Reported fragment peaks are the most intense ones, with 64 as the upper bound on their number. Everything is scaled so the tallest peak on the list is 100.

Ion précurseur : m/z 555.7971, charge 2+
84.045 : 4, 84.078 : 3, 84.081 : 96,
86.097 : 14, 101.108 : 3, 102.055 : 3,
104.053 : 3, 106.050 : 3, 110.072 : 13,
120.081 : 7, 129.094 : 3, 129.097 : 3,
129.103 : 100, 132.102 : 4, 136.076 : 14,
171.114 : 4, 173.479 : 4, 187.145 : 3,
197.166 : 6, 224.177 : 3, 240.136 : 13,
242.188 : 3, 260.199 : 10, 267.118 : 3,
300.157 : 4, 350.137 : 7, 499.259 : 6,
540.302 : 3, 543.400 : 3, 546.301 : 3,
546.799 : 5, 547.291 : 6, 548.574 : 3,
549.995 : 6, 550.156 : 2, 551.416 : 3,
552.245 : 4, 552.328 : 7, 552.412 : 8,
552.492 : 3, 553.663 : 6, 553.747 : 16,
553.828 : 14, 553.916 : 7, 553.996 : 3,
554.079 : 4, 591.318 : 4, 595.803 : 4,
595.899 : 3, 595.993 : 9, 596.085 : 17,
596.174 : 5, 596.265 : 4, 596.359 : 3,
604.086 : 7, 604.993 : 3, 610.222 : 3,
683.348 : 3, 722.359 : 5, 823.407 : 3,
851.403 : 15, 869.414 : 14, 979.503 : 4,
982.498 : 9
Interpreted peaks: 84.045 Imm-E-H2O, 84.081 Imm-K-NH3, 86.097 Imm-L/I, 101.108 a1, 102.055 Imm-E, 104.053 Imm-M, 132.102 y1, 136.076 Imm-Y, 224.177 b2-H2O, 242.188 b2, 260.199 y2, 300.157 LGE internal, 350.137 GEY internal, 546.799 precursor-H2O++, 547.291 precursor-NH3++, 591.318 b5, 683.348 y5, 722.359 b6, 823.407 a7, 851.403 b7, 869.414 y7, 979.503 b8, 982.498 y8
What it could be:
  KLGEYMEKL, confident, 99%
Modified residues: none
Chemical formula: C50H83N11O15S
Monoisotopic mass: 1109.5791 Da
Error: +0.5 ppm
Bonds covered: 7 of 8
Protein: Protein Niban 2 (NIBAN2, Q96TA1)
Position in protein: 384-392
Species: Homo sapiens

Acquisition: Material from Homo sapiens was analysed. Recorded for this sample: run type: fraction series; strain: SK-N-MC expressing HLA-A*02:01; material: cells; health: Ewing sarcoma; treatment: interferon gamma; dose: 100 IU/mL; time: 24 h; extract: HLA class I peptides (bb7.2 immunoprecipitation); fraction: 10. No protease step here; the peptides were measured undigested. MS instrument: Orbitrap Fusion | fragmentation: HCD.